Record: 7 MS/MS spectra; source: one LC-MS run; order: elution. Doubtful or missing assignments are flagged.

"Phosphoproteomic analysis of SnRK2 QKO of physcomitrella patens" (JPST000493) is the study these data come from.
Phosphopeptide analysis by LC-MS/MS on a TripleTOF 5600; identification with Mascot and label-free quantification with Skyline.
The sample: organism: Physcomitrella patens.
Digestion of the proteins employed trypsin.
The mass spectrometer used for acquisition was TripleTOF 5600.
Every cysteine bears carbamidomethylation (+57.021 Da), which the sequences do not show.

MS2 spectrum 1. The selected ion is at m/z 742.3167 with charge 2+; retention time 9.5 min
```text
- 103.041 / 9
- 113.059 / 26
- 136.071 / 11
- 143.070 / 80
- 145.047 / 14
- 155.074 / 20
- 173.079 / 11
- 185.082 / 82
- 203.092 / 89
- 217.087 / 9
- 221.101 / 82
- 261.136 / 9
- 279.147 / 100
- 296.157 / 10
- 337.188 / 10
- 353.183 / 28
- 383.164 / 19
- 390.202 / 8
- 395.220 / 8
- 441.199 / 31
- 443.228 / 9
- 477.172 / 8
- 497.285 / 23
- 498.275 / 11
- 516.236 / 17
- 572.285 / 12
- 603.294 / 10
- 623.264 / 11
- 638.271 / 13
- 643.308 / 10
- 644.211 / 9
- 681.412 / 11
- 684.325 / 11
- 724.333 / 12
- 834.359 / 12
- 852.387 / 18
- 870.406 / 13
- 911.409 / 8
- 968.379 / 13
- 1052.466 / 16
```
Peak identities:
y4 443.228
y5 572.285
y6 643.308
y9 968.379
b3 296.157
b4 353.183
b5 516.236
y9-H3PO4 870.406
immonium Y 136.071
Best hit: [Gln->pyro-Glu]-QALGYSS[Phospho]AAENGPR
Match confidence: 45%
Other possibilities: [Gln->pyro-Glu]-QALGYS[Phospho]SAAENGPR, 45%

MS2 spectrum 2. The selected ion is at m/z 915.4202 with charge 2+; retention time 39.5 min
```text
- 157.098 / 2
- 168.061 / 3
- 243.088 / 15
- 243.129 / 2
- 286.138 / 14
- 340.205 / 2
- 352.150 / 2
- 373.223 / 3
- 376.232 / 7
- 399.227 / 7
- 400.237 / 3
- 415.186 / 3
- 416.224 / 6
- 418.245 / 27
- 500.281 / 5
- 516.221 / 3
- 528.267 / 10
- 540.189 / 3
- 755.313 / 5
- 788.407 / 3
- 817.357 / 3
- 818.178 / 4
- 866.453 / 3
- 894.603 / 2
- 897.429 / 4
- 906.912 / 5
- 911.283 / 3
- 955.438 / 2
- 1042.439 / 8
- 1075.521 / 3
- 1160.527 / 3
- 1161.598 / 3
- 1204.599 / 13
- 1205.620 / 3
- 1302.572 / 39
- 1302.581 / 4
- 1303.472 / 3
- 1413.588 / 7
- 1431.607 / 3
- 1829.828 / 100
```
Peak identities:
y3 373.223
y6 755.313
y8 955.438
y9 1042.439
y11 1302.572
y12 1431.607
b2 157.098
b3 286.138
b4 399.227
b5 528.267
b10 1075.521
y11-H3PO4 1204.599
y12-H2O 1413.588
p-NH3²⁺ 906.912
p 1829.828
Best hit: GVEIEPYSSLNTS[Phospho]PTR
Match confidence: 85%
Other possibilities: GVEIEPYSSLNT[Phospho]SPTR, 10%

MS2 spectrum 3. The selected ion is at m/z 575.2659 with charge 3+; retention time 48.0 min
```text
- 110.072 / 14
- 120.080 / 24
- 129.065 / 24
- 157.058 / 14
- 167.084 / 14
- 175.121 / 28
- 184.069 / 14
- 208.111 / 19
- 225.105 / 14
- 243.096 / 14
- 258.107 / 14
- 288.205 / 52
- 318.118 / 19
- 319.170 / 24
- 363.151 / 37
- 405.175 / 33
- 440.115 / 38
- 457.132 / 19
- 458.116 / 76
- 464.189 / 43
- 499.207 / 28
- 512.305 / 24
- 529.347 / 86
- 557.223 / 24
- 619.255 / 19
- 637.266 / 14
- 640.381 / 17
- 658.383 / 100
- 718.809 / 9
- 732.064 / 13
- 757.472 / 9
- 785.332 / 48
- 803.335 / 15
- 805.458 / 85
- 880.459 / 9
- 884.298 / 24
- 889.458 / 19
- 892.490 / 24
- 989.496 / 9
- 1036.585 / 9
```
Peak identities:
y1 175.121
y2 288.205
y4 529.347
y5 658.383
y6 805.458
y7 892.490
b12²⁺ 718.809
y5-H2O 640.381
b4-NH3 464.189
b6-H3PO4 637.266
int(EQ) 258.107
int(FEQ) 405.175
immonium H 110.072
immonium F 120.080
Best hit: QNHTSS[Phospho]PSFEQLIR
Match confidence: 70%
Other possibilities: QNHTS[Phospho]SPSFEQLIR, 25%

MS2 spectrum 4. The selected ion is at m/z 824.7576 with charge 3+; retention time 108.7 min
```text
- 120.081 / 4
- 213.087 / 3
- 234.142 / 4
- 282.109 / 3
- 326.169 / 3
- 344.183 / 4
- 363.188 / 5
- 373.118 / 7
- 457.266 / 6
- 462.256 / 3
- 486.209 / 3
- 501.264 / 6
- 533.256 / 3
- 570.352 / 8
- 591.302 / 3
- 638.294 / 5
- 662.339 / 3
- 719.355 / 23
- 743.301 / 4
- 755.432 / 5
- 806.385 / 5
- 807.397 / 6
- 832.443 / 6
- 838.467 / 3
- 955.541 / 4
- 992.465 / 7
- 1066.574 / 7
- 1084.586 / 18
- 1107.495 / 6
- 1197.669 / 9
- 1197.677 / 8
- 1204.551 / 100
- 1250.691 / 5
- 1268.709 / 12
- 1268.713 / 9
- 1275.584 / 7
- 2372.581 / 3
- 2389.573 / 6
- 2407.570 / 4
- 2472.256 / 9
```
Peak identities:
y2 234.142
y3 363.188
y4 462.256
y5 591.302
y6 662.339
y7 719.355
y8 832.443
y9 992.465
y10 1107.495
y11 1204.551
y12 1275.584
y12²⁺ 638.294
b3 344.183
b4 457.266
b5 570.352
b7 755.432
b9 955.541
b10 1084.586
b11 1197.669
b12 1268.709
b3-H2O 326.169
b8-H2O 838.467
b10-H2O 1066.574
b12-H2O 1250.691
p 2472.256
int(PD) 213.087
int(PDC) 373.118
Best hit: LTELLGQTVELAPDCIGAEVESK
Match confidence: 99%
Other possibilities: none found

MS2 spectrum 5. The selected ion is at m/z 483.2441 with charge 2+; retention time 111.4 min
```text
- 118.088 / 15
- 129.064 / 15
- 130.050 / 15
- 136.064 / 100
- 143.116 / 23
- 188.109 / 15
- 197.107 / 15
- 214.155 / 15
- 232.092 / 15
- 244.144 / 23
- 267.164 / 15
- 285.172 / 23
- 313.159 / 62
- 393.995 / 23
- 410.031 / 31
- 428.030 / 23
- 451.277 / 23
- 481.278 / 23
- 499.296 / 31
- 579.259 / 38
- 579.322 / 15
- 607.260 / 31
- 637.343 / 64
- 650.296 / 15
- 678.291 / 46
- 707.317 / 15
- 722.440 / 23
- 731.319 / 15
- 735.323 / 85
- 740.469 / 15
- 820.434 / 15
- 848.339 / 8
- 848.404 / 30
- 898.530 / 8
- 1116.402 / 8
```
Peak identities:
y1 118.088
b2 244.144
b5 607.260
b6 678.291
b7 735.323
b8 848.404
b3-H3PO4 313.159
b7-H3PO4 637.343
Best hit: RSS[Phospho]PVAGIV
Match confidence: 95%
Other possibilities: none found

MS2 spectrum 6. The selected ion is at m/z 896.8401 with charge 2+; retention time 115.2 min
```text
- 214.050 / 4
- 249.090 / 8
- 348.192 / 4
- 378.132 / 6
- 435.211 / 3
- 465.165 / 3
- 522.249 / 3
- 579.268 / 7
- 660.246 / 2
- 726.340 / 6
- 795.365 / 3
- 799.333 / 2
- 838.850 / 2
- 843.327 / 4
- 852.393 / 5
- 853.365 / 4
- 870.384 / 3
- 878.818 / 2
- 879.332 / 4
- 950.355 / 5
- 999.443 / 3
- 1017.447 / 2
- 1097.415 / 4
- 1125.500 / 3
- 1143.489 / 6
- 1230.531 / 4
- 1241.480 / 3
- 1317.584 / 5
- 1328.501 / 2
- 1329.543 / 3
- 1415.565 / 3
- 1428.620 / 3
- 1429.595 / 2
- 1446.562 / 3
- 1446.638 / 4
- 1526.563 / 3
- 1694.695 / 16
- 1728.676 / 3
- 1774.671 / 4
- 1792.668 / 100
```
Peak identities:
y4 348.192
y5 435.211
y6 522.249
y7 579.268
y8 726.340
y10 950.355
y11 1097.415
y13 1241.480
y14 1328.501
y15 1415.565
b2 249.090
b3 378.132
b4 465.165
b8 843.327
y9-H3PO4 795.365
y10-H3PO4 852.393
y11-H3PO4 999.443
y13-H3PO4 1143.489
y14-H3PO4 1230.531
y15-H3PO4 1317.584
y16-H3PO4 1446.638
y16-H2O 1526.563
p 1792.668
Best hit: TM[Oxidation]ESSGSFGS[Phospho]FGSSGGSK
Match confidence: 98%
Other possibilities: none found

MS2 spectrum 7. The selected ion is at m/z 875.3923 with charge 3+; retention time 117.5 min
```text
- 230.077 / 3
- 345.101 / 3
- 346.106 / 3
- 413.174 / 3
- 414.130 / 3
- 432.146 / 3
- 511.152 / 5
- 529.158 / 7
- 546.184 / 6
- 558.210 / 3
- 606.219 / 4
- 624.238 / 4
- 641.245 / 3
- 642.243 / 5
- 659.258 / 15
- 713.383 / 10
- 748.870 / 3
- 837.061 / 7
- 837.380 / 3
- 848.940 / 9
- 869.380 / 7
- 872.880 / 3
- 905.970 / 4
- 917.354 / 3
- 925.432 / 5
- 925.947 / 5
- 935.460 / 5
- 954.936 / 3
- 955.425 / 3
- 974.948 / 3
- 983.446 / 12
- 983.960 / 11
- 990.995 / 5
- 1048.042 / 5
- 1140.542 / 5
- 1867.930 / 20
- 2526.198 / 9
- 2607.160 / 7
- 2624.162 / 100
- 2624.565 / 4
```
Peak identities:
y6 713.383
y16²⁺ 954.936
y17²⁺ 983.446
b3 230.077
b4 345.101
b7 659.258
b10 917.354
y13-H3PO4²⁺ 748.870
y17-H3PO4 1867.930
y18-H3PO4²⁺ 990.995
b7-H2O 641.245
p-H2O³⁺ 869.380
Best hit: DGGDSNLGNSLS[Phospho]NEDLSRPSERPK
Match confidence: 50%
Other possibilities: DGGDSNLGNSLSNEDLS[Phospho]RPSERPK, 35%; none of these, 15%